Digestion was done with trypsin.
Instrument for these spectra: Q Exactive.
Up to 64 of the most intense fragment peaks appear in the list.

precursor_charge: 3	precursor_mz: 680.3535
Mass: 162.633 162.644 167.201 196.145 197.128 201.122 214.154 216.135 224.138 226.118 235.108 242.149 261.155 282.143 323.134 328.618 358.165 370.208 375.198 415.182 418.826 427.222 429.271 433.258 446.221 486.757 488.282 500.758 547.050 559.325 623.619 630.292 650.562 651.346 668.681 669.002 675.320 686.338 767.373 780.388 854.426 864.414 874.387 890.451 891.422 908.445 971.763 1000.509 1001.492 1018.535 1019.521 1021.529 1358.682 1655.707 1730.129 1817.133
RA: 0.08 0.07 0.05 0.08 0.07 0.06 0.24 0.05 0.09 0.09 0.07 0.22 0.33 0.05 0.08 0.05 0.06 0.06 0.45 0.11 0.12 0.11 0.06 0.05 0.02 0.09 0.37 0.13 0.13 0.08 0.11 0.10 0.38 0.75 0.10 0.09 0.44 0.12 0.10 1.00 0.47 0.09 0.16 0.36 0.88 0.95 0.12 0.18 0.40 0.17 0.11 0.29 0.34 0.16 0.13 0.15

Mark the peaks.
261.155 y2 +NK | 375.198 y3 +N | 488.282 y4 +L | 651.346 y5 +Y | 780.388 y6 +E | 908.445 y7 +Q | 1021.529 y8 +L | 242.149 b2 +QL | 891.422 y7-NH3 | 224.138 b2-H2O | 854.426 b8-NH3 | 427.222 b8-H2O^2 | 1000.509 b9-H2O | 1001.492 b9-NH3 | 500.758 b9-H2O^2 | 686.338 b12-NH3^2 | 214.154 a2 | 201.122 LS internal | 216.135 SK internal | 415.182 PTTD internal

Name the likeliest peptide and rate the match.
QLSKPTTDFLQEYLNNK (confident)

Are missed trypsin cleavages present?
None were missed.